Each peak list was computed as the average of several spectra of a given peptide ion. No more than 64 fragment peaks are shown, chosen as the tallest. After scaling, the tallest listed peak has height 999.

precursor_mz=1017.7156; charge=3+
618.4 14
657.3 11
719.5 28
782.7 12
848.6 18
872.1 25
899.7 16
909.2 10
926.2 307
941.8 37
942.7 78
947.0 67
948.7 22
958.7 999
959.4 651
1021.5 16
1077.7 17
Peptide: LEEERS(+79.97)NT(+79.97)C(+57.02)EET(+79.97)EQVEETSNNKR, 30%; or LEEERS(+79.97)NT(+79.97)C(+57.02)EETEQVEET(+79.97)SNNKR, 5%
What each peak is for the leading candidate:
719.5 → y6
1021.5 → b8-H3PO4

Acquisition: Origin (species): Plasmodium falciparum. Peptide fragmentation: CID. Fragment masses are of low resolution, good to about 0.5 m/z.